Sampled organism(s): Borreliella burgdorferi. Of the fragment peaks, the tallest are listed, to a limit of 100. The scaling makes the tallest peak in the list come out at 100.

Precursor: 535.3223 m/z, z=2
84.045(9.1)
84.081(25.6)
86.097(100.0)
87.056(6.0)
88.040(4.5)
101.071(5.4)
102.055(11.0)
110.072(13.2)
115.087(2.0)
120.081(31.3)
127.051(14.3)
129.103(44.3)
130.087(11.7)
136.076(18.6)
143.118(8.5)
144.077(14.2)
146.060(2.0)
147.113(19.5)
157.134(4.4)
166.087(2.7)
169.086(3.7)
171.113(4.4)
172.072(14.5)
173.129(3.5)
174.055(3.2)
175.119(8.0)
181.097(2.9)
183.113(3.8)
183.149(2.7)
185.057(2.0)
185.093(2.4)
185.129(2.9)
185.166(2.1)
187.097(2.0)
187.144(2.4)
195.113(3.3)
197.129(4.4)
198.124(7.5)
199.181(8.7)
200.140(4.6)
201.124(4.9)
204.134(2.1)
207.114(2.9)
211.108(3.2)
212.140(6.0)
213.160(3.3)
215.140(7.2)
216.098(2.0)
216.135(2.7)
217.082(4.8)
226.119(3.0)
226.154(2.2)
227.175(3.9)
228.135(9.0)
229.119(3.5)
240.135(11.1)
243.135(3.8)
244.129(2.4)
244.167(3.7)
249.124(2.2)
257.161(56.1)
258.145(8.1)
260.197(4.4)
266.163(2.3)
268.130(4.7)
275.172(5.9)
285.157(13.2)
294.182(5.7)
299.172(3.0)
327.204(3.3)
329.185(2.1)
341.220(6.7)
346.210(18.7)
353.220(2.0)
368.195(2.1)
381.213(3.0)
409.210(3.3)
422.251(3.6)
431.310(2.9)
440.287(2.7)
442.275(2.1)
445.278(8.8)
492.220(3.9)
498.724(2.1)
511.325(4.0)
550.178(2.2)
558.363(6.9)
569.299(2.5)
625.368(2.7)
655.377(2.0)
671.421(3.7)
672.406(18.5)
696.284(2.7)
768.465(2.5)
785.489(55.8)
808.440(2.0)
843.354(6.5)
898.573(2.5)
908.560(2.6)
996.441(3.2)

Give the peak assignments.
147.11 -> y1 | 260.20 -> y2 | 445.28 -> y4 | 558.36 -> y5 | 672.41 -> y6 | 785.49 -> y7 | 129.10 -> y1-H2O | 130.09 -> y1-NH3 | 655.38 -> y6-NH3 | 768.47 -> y7-NH3 | 285.16 -> int NIG | 299.17 -> int IGQ | 341.22 -> int LNI | 84.05 -> imm. E-H2O | 84.08 -> imm. K-NH3 | 86.10 -> imm. L/I | 87.06 -> imm. N | 101.07 -> imm. Q | 102.06 -> imm. E

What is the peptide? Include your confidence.
(ac)-IELNIGQIK
Estimated probability: 90%

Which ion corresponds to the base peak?
The peak at m/z 86.097 is the ion imm. L/I, which here means the immonium ion of leucine or isoleucine.

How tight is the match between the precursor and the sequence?
The m/z should be 535.3162 in theory, so the error is +11.3 ppm.

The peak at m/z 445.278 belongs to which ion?
m/z 445.278 is y4: the last 4 residues (GQIK), charge 1+.